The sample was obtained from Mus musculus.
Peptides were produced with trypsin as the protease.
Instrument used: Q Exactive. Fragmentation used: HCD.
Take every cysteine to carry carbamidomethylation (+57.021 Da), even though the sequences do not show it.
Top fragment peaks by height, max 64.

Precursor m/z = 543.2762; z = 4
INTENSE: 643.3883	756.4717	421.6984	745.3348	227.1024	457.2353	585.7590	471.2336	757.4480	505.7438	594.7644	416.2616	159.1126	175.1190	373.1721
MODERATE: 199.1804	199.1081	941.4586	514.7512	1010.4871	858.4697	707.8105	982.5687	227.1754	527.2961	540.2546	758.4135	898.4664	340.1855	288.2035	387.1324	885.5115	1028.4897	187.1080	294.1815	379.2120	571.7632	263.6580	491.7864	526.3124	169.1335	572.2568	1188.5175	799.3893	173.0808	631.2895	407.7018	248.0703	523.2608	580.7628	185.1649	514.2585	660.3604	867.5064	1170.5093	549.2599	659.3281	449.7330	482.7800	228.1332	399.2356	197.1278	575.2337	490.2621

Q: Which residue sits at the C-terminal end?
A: R, arginine.

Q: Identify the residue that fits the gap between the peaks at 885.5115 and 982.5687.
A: Taking the difference yields 97.0572, in agreement with proline (P), residue mass 97.0528.

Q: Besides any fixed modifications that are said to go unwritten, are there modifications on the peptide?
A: No reportable modification.

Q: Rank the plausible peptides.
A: VAHHGENPVSCPELVQQLR
Confidence in the match: very high, 99%

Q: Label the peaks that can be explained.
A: 159.1126 = int(VS-CO); 169.1335 = int(PV-CO); 175.1190 = y(1); 187.1080 = int(VS); 197.1278 = int(PV); 199.1081 = int(PE-CO); 227.1024 = int(PE); 228.1332 = int(VQ); 248.0703 = int(SC); 288.2035 = y(2); 340.1855 = int(PEL); 373.1721 = b(7) 2+; 387.1324 = int(CPE); 399.2356 = y(3)-NH3; 416.2616 = y(3); 421.6984 = b(8) 2+; 471.2336 = b(9) 2+; 482.7800 = y(8)-H2O 2+; 491.7864 = y(8) 2+; 505.7438 = b(10)-H2O 2+; 514.7512 = b(10) 2+; 526.3124 = y(4)-H2O; 527.2961 = y(4)-NH3; 585.7590 = b(11)-H2O 2+; 594.7644 = b(11) 2+; 631.2895 = b(6); 643.3883 = y(5); 707.8105 = b(13) 2+; 745.3348 = b(7); 756.4717 = y(6); 867.5064 = y(7)-H2O; 885.5115 = y(7); 941.4586 = b(9); 982.5687 = y(8); 1010.4871 = b(10)-H2O; 1028.4897 = b(10); 1170.5093 = b(11)-H2O; 1188.5175 = b(11)

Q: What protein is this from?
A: Mediator of RNA polymerase II transcription subunit 1 (Med1, Q925J9), residues 125 to 143.